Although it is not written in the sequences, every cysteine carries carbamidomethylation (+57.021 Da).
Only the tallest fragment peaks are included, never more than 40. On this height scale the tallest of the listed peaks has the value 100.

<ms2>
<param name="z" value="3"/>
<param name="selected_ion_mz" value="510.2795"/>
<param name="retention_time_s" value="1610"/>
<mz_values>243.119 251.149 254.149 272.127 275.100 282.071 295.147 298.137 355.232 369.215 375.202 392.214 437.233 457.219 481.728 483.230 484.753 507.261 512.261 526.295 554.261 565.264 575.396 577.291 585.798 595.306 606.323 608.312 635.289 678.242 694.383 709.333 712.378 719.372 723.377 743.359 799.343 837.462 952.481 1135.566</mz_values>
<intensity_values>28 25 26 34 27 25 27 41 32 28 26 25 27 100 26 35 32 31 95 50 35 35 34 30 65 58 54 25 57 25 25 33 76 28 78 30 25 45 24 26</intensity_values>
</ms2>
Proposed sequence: FRPGHFNGVGTIVK
Confidence in the match: 60%
Next best: none of these (prob. 40%)
Neutral mass: 1527.817 Da
Explained peaks:
ion	m/z
b8^2+	457.219
b5-H2O	577.291
b11^2+	585.798
b5	595.306

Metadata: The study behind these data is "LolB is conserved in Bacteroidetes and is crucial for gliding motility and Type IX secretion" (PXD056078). The sample was obtained from Flavobacterium johnsoniae. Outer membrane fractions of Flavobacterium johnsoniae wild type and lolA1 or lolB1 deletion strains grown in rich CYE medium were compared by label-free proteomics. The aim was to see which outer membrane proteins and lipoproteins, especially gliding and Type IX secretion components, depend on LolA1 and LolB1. Membranes pelleted by ultracentrifugation, inner membrane solubilized with N-lauroylsarcosine; FASP trypsin digestion; nanoElute2 60 min gradient, C18 25 cm column; timsTOF Pro PASEF; PEAKS label-free quantification. Peptides were produced with trypsin as the protease. Instrument used: timsTOF Pro.